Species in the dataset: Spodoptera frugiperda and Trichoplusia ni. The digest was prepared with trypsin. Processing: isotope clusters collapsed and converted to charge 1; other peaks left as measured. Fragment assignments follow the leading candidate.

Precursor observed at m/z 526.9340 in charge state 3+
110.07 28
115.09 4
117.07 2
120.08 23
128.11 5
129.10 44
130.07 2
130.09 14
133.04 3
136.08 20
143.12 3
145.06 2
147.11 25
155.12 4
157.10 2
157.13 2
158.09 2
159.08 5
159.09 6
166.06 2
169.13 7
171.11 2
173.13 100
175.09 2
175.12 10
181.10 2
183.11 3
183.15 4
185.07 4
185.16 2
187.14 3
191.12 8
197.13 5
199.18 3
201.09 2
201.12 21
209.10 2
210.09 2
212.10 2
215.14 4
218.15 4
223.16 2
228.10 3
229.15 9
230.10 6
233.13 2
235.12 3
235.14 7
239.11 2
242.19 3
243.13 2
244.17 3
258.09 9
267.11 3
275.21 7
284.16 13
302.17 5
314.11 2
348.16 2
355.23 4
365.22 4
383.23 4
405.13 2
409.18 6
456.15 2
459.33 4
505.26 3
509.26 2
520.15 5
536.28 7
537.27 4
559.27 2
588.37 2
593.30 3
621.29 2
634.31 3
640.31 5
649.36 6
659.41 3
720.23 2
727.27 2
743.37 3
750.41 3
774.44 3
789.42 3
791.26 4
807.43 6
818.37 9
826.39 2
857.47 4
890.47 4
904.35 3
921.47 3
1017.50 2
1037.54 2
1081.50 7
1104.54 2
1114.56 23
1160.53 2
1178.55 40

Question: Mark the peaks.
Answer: [(129.10, "y1-H2O"), (130.09, "y1-NH3"), (133.04, "imm(C(cam))"), (147.11, "y1"), (173.13, "a2"), (183.11, "b2-H2O"), (201.12, "b2"), (275.21, "y2"), (284.16, "b3-H2O"), (302.17, "b3"), (383.23, "b4-H2O"), (405.13, "internal PC[Carbamidomethyl]M[Oxidation]"), (459.33, "y4"), (520.15, "internal PC[Carbamidomethyl]M[Oxidation]D"), (588.37, "y5"), (659.41, "y6"), (774.44, "y7"), (857.47, "y8-CH4SO"), (921.47, "y8"), (1017.50, "y9-CH4SO"), (1081.50, "y9"), (1114.56, "y10-CH4SO"), (1178.55, "y10")]

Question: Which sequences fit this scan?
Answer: SLTVPC[Carbamidomethyl]M[Oxidation]DAEALKK
Chance of being right: 0.99